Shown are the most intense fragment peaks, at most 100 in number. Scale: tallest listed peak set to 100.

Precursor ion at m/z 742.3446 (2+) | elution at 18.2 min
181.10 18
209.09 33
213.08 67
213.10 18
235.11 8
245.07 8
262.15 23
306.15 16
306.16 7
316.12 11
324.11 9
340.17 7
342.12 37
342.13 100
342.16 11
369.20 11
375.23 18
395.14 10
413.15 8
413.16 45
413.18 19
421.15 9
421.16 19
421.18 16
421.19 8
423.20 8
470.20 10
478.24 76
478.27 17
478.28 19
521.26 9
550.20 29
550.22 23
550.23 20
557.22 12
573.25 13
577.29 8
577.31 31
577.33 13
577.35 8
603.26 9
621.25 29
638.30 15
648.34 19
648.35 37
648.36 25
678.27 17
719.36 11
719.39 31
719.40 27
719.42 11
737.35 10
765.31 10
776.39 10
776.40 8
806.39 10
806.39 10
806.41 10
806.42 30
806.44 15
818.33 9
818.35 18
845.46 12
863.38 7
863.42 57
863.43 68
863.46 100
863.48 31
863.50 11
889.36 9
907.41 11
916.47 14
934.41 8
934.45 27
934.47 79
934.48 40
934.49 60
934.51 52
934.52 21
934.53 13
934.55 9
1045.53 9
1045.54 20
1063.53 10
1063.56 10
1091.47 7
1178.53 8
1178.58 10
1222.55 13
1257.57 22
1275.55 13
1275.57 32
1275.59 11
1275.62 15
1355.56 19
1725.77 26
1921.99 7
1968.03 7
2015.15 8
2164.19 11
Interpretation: (-17.03)-QPPDEAGSAAVCLRS
How sure: 99%
Modifications: cyclisation to pyroglutamate on the N-terminus
Formula: C61H98N18O23S
Calculated monoisotopic mass: 1482.6773 Da
Precursor error: -1.8 ppm
Share of listed intensity explained: 32%
Cleavages seen: 12 of 14
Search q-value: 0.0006
Taxon: Homo sapiens
Measured neutral mass: 1482.675 Da
Order taken from the database: Q1-P2, R14-S15
Peak assignments: b2 = 209.09, y2 = 262.15, b3 = 306.15, int. DEA = 316.12, y3 = 375.23, int. PDEA = 413.16, y4 = 478.24, b5 = 550.22, y5 = 577.31, b6 = 621.25, y13^2 = 638.30, y6 = 648.35, b7 = 678.27, y7 = 719.39, b8 = 765.31, y8 = 806.42, b9-H2O = 818.33, y9 = 863.43, b10-H2O = 889.36, y10-H2O = 916.47, y10 = 934.48, y11-H2O = 1045.53, y11 = 1063.53, b12-H2O = 1091.47, y12 = 1178.53, b13 = 1222.55, y13-H2O = 1257.57, y13 = 1275.59

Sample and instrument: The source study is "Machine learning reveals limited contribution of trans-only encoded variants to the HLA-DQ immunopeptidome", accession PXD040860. Species of origin: Homo sapiens. Sample conditions: run type: fraction series; strain: IHW09090; material: HLA-homozygous B lymphoblastoid cells; medium: RPMI with 15% fetal bovine serum and sodium pyruvate; extract: HLA-DQ-bound peptides (SPVL3 antibody affinity eluate); fraction: RP-HPLC fraction 19. Enzyme field: none; sample not digested. Instrument: TripleTOF 5600.